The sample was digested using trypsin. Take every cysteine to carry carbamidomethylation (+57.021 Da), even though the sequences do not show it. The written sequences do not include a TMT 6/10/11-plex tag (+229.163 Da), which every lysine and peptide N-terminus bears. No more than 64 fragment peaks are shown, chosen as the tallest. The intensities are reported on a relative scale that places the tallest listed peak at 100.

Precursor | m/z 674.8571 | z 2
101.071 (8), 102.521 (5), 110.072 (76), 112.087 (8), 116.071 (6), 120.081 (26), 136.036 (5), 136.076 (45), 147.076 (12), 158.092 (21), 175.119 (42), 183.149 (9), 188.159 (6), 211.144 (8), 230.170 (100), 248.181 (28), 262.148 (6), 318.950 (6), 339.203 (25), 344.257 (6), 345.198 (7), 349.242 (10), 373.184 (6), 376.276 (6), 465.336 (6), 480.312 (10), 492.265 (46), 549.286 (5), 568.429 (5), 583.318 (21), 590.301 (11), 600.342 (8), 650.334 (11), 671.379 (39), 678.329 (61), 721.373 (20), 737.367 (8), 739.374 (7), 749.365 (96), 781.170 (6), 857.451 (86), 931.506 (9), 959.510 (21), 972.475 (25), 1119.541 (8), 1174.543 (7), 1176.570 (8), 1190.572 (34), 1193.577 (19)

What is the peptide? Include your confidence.
1. FDGEAPLQSR (confident)

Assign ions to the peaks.
Imm-Q 101.071
Imm-R-NH3 112.087
Imm-F 120.081
y1-NH3 158.092
y1 175.119
int. PL-CO 183.149
int. PL 211.144
cleaved tag 230.170
y2 262.148
int. PLQ 339.203
a1 349.242
y3-NH3 373.184
b2 492.265
b3 549.286
y5-NH3 583.318
y5 600.342
a4 650.334
y6 671.379
b4 678.329
a5 721.373
b5 749.365
y8 857.451
a7 931.506
b7 959.510
y9 972.475

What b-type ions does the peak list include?
b2, b3, b4, b5 and b7.

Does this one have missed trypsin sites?
Missed sites: 0.

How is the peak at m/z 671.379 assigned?
Peak m/z 671.379 -> y6: the last 6 residues (APLQSR), charge 1+.

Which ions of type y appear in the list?
y1, y2, y5, y6, y8 and y9.